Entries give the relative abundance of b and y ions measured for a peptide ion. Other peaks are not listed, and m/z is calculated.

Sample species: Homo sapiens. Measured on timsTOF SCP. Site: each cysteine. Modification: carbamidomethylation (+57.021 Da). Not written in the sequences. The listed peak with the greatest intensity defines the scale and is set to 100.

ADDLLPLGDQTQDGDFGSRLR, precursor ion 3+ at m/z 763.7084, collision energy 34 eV
288.203 <25> <y2>
302.098 <60> <b3>
368.217 <22> <y6^2+>
415.182 <78> <b4>
454.241 <28> <y8^2+>
528.266 <16> <b5>
575.784 <9> <y10^2+>
588.358 <5> <y5>
625.319 <21> <b6>
690.337 <34> <y12^2+>
735.426 <17> <y6>
738.403 <11> <b7>
747.850 <11> <y13^2+>
776.361 <19> <y14^2+>
832.903 <20> <y15^2+>
850.453 <12> <y7>
881.429 <100> <y16^2+>
907.474 <8> <y8>
937.971 <13> <y17^2+>
994.513 <23> <y18^2+>
1022.501 <20> <y9>
1038.510 <13> <b10>

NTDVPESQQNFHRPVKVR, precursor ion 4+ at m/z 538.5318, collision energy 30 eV
216.098 <47> <b2>
331.125 <42> <b3>
377.756 <100> <y6^2+>
430.193 <49> <b4>
446.285 <99> <y7^2+>
501.351 <62> <y4>
519.820 <43> <y8^2+>
527.246 <33> <b5>
576.841 <68> <y9^2+>
598.404 <36> <y5>
640.870 <43> <y10^2+>
748.416 <37> <y12^2+>
812.937 <32> <y13^2+>
861.463 <32> <y14^2+>

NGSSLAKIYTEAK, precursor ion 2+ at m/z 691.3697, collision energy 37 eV
218.150 <100> <y2>
346.136 <75> <b4>
347.193 <80> <y3>
448.240 <68> <y4>
530.257 <25> <b6>
611.304 <84> <y5>
658.352 <32> <b7>
724.388 <95> <y6>
771.436 <72> <b8>
852.483 <77> <y7>
923.520 <32> <y8>
934.499 <17> <b9>
1123.636 <29> <y10>

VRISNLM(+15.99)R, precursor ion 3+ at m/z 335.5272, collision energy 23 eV
256.177 <43> <b2>
322.154 <70> <y2>
369.261 <74> <b3>
375.202 <75> <y6^2+>
435.238 <100> <y3>
456.293 <38> <b4>
570.336 <96> <b5>

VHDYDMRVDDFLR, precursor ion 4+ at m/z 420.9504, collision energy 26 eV
237.135 <100> <b2>
288.203 <86> <y2>
352.162 <10> <b3>
460.751 <49> <y7^2+>
508.735 <83> <b8^2+>
526.271 <84> <y8^2+>
550.298 <64> <y4>
566.248 <72> <b9^2+>
630.252 <27> <b5>
764.394 <10> <y6>

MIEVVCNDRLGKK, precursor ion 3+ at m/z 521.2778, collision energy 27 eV
275.208 <100> <y2>
332.229 <34> <y3>
374.174 <91> <b3>
495.761 <41> <y8^2+>
545.295 <77> <y9^2+>
594.830 <36> <y10^2+>
659.351 <45> <y11^2+>
715.893 <55> <y12^2+>
830.484 <42> <y7>
990.515 <10> <y8>
1089.583 <19> <y9>

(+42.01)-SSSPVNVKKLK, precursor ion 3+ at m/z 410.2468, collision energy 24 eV
260.197 <6> <y2>
365.253 <69> <y6^2+>
388.292 <18> <y3>
414.787 <25> <y7^2+>
463.313 <100> <y8^2+>
506.829 <49> <y9^2+>
516.387 <90> <y4>
550.345 <82> <y10^2+>
615.455 <36> <y5>
729.498 <23> <y6>
828.567 <42> <y7>
925.619 <31> <y8>

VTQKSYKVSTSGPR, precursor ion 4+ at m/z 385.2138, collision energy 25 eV
272.172 <72> <y2>
329.193 <59> <y3>
352.190 <25> <y7^2+>
416.225 <69> <y4>
416.238 <58> <y8^2+>
418.237 <56> <b7^2+>
517.273 <66> <y5>
541.285 <100> <y10^2+>
544.309 <12> <b5>
604.305 <66> <y6>
605.333 <32> <y11^2+>
703.373 <11> <y7>
831.468 <9> <y8>

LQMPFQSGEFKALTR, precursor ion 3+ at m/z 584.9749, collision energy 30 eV
242.150 <58> <b2>
389.251 <61> <y3>
568.807 <100> <y10^2+>
588.383 <52> <y5>
642.341 <82> <y11^2+>
690.867 <53> <y12^2+>
735.451 <27> <y6>
756.387 <46> <y13^2+>
820.417 <81> <y14^2+>
921.515 <30> <y8>
1008.547 <46> <y9>

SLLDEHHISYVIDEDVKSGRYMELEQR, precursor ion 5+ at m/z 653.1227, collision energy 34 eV
303.178 <49> <y2>
416.701 <100> <b7^2+>
473.243 <39> <b8^2+>
484.729 <34> <y7^2+>
516.759 <23> <b9^2+>
545.304 <34> <y4>
558.277 <15> <b5>
591.290 <55> <y9^2+>
598.291 <29> <b10^2+>
634.806 <34> <y10^2+>
674.347 <25> <y5>
698.854 <83> <y11^2+>
704.367 <41> <b12^2+>
748.388 <13> <y12^2+>
761.880 <38> <b13^2+>
805.387 <17> <y6>
805.901 <72> <y13^2+>
832.395 <5> <b7>
870.423 <44> <y14^2+>
883.915 <29> <b15^2+>
927.936 <24> <y15^2+>
968.451 <46> <y7>
984.478 <25> <y16^2+>
1034.012 <29> <y17^2+>
1115.544 <34> <y18^2+>
1284.132 <29> <y21^2+>

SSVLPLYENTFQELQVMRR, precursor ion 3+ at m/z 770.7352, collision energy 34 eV
274.140 <100> <b3>
387.224 <42> <b4>
466.261 <36> <y7^2+>
654.348 <7> <y10^2+>
711.370 <26> <y11^2+>
760.424 <33> <b7>
775.891 <30> <y12^2+>
857.422 <24> <y13^2+>
889.467 <48> <b8>
913.965 <42> <y14^2+>
962.491 <34> <y15^2+>
1019.033 <35> <y16^2+>
1104.557 <5> <b10>
1206.641 <5> <y9>

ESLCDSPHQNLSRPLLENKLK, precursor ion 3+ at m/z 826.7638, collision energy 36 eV
388.292 <73> <y3>
490.197 <57> <b4>
502.335 <67> <y4>
599.369 <89> <y10^2+>
605.224 <25> <b5>
776.962 <100> <y13^2+>
845.492 <70> <y14^2+>
894.018 <49> <y15^2+>
924.457 <11> <b16^2+>
937.534 <96> <y16^2+>
954.598 <46> <y8>
995.047 <11> <y17^2+>
1046.000 <30> <b18^2+>